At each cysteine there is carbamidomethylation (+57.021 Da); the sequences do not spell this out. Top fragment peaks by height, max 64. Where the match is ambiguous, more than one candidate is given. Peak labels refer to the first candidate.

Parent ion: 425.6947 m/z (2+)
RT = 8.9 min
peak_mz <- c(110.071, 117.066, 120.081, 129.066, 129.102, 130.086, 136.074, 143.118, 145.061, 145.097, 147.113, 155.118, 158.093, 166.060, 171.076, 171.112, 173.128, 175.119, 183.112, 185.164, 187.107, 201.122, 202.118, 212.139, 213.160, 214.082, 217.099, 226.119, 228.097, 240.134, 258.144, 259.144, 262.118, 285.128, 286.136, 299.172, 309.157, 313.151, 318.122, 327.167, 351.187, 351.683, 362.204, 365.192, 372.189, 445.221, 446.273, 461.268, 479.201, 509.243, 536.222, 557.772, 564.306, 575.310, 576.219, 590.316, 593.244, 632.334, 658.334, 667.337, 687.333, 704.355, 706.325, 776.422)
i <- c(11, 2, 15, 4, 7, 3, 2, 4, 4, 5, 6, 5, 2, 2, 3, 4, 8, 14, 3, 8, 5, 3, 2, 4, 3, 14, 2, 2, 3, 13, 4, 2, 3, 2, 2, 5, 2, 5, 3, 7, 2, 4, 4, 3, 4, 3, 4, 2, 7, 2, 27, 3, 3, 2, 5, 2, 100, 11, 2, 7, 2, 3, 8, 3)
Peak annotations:
m/z 175.119: y1 +R
m/z 479.201: y4 +GSC
m/z 536.222: y5 +G
m/z 593.244: y6 +G
m/z 706.325: y7 +L
m/z 145.061: b2 +GS
m/z 258.144: b3 +L
m/z 372.189: b5 +GG
m/z 158.093: y1-NH3
m/z 318.122: y2-NH3
m/z 576.219: y6-NH3
m/z 240.134: b3-H2O
m/z 117.066: a2
m/z 143.118: int(LG-CO)
m/z 171.112: int(LG)
m/z 173.128: int(SL-CO)
m/z 183.112: int(SL-H2O)
m/z 201.122: int(SL)
Interpretation: GSLGGGSCR 0.99
Modifications: only the fixed ones
Chemical formula: C31H55N13O13S
Calculated mass: 849.3763 Da
Cleavages seen: 5 of 8
Precursor neutral mass: 849.375 Da
Termini: one end was not made by the enzyme

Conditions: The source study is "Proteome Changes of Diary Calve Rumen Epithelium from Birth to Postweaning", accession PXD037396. Source species: Bos taurus. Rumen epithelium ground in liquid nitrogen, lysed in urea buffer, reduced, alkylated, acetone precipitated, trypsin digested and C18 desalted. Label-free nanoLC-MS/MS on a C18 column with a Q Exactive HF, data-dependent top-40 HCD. The digesting enzyme was trypsin. MS instrument: Q Exactive HF | fragmentation: HCD.